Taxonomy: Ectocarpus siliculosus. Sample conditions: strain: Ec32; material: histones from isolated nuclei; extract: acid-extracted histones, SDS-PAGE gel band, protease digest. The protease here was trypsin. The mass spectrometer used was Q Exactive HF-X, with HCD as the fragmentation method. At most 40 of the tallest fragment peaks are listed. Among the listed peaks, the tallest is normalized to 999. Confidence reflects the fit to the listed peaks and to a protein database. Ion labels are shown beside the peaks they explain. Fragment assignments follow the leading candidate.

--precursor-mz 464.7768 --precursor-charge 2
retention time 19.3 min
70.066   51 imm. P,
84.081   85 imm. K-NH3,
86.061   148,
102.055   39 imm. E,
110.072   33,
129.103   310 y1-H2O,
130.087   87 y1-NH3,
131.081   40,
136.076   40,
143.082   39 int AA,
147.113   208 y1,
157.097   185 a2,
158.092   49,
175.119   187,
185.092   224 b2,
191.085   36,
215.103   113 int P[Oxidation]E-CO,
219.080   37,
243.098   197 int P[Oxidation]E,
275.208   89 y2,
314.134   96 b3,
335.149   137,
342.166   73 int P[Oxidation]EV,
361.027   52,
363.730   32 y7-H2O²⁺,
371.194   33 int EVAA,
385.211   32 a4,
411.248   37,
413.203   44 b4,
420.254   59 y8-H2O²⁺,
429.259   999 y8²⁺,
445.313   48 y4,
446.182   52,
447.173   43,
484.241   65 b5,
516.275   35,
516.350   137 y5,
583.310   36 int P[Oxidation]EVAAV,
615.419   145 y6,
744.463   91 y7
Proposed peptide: AP[Oxidation]EVAAVKK
ID confidence: fairly confident
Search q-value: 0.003 | From protein: Uncharacterized protein (Esi_0011_0154, D8LCQ4) | Location: 171-179